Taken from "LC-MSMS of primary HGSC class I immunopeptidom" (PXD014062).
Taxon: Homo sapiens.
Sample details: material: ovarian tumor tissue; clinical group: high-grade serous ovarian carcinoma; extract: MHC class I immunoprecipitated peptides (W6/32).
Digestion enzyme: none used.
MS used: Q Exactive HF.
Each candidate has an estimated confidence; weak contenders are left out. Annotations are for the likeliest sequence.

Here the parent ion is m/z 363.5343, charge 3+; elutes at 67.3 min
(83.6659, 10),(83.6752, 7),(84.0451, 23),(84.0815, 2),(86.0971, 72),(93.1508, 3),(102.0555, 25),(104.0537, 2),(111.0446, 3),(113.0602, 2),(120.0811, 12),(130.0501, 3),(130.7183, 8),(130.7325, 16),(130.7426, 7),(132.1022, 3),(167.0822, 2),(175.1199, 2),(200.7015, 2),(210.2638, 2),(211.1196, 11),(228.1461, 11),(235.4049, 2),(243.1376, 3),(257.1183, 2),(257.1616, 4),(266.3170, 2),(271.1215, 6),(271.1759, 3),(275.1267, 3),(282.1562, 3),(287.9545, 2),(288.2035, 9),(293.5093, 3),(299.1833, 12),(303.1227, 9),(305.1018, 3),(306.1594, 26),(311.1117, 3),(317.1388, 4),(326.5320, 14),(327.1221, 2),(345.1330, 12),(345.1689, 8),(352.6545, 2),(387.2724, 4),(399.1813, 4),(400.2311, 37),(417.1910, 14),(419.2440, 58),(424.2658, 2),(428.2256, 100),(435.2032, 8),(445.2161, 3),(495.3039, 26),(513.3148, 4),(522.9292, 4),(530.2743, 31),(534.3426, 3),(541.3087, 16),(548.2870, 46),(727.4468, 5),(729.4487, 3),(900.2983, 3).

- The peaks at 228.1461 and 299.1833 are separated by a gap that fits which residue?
  Observed 71.0372, residue mass 71.0371, matched to alanine (A).

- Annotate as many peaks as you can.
  428.23 = b4 | 86.10 = imm L/I | 419.24 = y3 | 548.29 = y4 | 400.23 = a4 | 530.27 = y4-H2O | 102.06 = imm E | 84.05 = imm E-H2O | 541.31 = b5 | 417.19 = EMR internal | 299.18 = b3 | 228.15 = b2 | 211.12 = b2-NH3 | 288.20 = y2 | 513.31 = a5 | 399.18 = EMR-H2O internal | 282.16 = b3-NH3 | 271.18 = y2-NH3 | 132.10 = y1 | 104.05 = imm M

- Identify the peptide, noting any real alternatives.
  ARAELEMRL
Estimated probability: 0.99

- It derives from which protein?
  Nuclear mitotic apparatus protein 1 (NUMA1, Q14980), residues 1026 to 1034.

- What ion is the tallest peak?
  For m/z 428.2256, the assignment is b4: the first 4 residues (ARAE), charge 1+.

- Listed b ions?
  b2, b3, b4 and b5.

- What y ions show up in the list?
  y1, y2, y3 and y4.